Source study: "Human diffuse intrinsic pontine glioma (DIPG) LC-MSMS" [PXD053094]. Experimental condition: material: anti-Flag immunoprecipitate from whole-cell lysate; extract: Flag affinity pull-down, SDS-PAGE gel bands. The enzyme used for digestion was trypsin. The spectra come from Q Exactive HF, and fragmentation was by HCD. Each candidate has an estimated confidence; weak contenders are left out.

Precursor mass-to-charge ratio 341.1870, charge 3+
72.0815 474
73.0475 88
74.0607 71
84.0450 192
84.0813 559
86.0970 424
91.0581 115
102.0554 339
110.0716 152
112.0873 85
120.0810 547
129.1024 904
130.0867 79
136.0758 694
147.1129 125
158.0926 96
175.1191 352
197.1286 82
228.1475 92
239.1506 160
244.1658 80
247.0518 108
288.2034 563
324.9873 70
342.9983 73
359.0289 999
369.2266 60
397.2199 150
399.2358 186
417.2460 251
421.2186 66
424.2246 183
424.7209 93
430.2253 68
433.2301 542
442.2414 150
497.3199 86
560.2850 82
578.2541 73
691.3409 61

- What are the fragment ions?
  y1+ 175.1191; y2+ 288.2034; y3+ 417.2460; y6++ 433.2301; b3+ 442.2414; y1-NH3+ 158.0926; y3-H2O+ 399.2358; y5-H2O+ 691.3409; y6-NH3++ 424.7209; a1+ 129.1024; REYE internal 578.2541; Imm-V 72.0815; Imm-E-H2O 84.0450; Imm-L/I 86.0970; Imm-E 102.0554; Imm-R-NH3 112.0873; Imm-Y 136.0758

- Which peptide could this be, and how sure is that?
  [Carbamidomethyl]-VREYELR
Confidence: 85%

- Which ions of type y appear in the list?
  y1, y2, y3 and y6.